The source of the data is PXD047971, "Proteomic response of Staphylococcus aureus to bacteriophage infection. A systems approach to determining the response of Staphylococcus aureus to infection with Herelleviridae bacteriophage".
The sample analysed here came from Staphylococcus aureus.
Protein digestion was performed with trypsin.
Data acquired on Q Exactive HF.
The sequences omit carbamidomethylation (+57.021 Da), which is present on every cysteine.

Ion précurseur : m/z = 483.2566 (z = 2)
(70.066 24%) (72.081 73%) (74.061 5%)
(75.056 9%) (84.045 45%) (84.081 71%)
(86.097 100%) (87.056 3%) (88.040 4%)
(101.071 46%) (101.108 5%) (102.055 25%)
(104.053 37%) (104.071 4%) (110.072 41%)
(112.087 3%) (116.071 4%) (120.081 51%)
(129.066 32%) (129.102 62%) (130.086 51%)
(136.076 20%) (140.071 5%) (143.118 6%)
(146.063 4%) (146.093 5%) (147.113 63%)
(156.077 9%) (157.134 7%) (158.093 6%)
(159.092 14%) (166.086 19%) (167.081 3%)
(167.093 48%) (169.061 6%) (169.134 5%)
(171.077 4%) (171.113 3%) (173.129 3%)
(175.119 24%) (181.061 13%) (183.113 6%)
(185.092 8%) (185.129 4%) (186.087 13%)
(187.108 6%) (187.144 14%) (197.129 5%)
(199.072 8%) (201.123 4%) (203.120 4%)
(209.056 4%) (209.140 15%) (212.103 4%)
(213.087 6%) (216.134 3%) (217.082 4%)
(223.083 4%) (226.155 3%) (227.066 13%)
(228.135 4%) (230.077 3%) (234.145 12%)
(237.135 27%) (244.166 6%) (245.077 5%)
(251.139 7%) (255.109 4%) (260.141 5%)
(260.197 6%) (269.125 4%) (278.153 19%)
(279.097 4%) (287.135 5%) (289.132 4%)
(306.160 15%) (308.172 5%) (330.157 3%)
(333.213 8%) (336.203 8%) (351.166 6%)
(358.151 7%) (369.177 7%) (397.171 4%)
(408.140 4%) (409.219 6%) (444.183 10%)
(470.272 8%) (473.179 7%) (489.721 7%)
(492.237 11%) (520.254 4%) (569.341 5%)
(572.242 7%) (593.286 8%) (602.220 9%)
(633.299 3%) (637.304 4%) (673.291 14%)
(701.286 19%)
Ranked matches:
1. (pyro)-QDGLVHVSK (prob. 0.99)
Molecular formula: C42H68N12O14
Error: +0.9 ppm
Share of listed intensity explained: 46%
Cleavages seen: 6 of 8
Precursor neutral mass: 964.499 Da
Peaks accounted for: 147.113 is y1 | 234.145 is y2 | 333.213 is y3 | 470.272 is y4 | 569.341 is y5 | 227.066 is b2 | 397.171 is b4 | 633.299 is b6 | 129.102 is y1-18 | 130.086 is y1-17 | 216.134 is y2-18 | 209.056 is b2-18 | 84.045 is a1 | 199.072 is a2 | 369.177 is a4 | 336.203 is int. VHV | 72.081 is Imm-V | 84.081 is Imm-K-17 | 86.097 is Imm-L/I | 88.040 is Imm-D | 101.071 is Imm-Q | 101.108 is Imm-K | 110.072 is Imm-H